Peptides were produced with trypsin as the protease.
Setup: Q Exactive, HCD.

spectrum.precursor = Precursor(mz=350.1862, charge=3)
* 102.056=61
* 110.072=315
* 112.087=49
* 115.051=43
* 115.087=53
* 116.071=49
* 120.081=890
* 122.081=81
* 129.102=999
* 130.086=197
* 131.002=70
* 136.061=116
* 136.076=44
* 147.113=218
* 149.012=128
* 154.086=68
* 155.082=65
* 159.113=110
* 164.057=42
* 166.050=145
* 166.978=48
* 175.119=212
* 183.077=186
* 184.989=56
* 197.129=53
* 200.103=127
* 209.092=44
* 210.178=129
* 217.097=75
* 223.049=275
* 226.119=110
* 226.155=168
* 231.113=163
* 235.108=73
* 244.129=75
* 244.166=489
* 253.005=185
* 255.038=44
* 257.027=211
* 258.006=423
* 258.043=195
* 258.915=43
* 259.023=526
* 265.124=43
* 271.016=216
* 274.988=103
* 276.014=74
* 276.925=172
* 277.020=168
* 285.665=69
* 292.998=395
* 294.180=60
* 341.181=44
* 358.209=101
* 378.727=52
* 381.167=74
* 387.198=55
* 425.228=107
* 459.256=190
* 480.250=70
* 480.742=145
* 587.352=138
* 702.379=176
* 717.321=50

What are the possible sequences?
AQFDKTNPK
Confidence: confident, 99%

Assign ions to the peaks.
120.081 [imm(F)] | 129.102 [y1-H2O] | 130.086 [y1-NH3] | 147.113 [y1] | 183.077 [b2-NH3] | 200.103 [b2] | 226.155 [y2-H2O] | 244.166 [y2] | 285.665 [y5-NH3++] | 294.180 [y5++] | 341.181 [y3-NH3] | 358.209 [y3] | 425.228 [y7++] | 459.256 [y4] | 480.250 [y8-H2O++] | 480.742 [y8-NH3++] | 587.352 [y5] | 702.379 [y6]

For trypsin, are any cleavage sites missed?
Yes: after K5 (1 in all).

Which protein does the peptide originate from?
VWFD domain-containing protein (A0A1I8H5S9), residues 1362 to 1370 (shared; other genes: 3).

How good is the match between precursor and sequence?
The calculated m/z is 350.1856, so the error is +1.8 ppm.